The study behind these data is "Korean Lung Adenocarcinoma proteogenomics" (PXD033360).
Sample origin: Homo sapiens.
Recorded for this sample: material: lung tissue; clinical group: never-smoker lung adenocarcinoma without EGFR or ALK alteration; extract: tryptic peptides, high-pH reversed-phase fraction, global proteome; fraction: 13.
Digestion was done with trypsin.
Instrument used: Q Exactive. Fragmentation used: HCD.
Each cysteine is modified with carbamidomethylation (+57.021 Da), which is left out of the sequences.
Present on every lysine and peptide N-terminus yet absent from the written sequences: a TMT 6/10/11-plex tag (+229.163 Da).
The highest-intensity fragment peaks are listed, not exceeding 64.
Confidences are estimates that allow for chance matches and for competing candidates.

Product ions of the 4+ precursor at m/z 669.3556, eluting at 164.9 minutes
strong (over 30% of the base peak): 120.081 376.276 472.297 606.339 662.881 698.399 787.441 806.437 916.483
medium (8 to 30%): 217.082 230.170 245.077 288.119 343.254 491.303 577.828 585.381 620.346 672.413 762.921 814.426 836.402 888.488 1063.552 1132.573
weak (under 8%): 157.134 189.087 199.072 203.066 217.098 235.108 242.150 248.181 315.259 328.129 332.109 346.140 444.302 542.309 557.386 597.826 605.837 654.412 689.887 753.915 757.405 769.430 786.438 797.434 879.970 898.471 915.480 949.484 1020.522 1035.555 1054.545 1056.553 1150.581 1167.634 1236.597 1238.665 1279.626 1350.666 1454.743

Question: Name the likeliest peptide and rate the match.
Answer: LEISDEFSEAIGALRGHEDK - very high, 99%

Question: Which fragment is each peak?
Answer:
- immonium F, 120.081
- internal-SE-CO, 189.087
- internal-SE-H2O, 199.072
- internal-SD, 203.066
- internal-SE, 217.082
- internal-FS-H2O, 217.098
- intact tag, 230.170
- internal-FS, 235.108
- internal-AIG, 242.150
- internal-DE, 245.077
- internal-SEA, 288.119
- a_1, 315.259
- internal-SDE, 332.109
- b_1, 343.254
- y_1, 376.276
- a_2, 444.302
- b_2, 472.297
- y_2, 491.303
- y_7 2+, 542.309
- a_3, 557.386
- y_8 2+, 577.828
- b_3, 585.381
- y_9-NH3 2+, 597.826
- y_9 2+, 606.339
- y_3, 620.346
- y_10 2+, 662.881
- b_4, 672.413
- y_11-NH3 2+, 689.887
- y_11 2+, 698.399
- y_12-H2O 2+, 753.915
- y_4, 757.405
- y_12 2+, 762.921
- b_5-H2O, 769.430
- b_5, 787.441
- y_13-H2O 2+, 797.434
- y_13 2+, 806.437
- y_5, 814.426
- y_14 2+, 879.970
- a_6, 888.488
- b_6-H2O, 898.471
- b_6, 916.483
- a_7, 1035.555
- b_7, 1063.552
- b_8-H2O, 1132.573
- b_8, 1150.581
- b_9, 1279.626
- b_10, 1350.666

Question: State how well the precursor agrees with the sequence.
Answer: Theory gives m/z 669.3577; the error is then -3.1 ppm.

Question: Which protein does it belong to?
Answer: EH domain-containing protein 2 (EHD2, Q9NZN4), residues 194 to 213.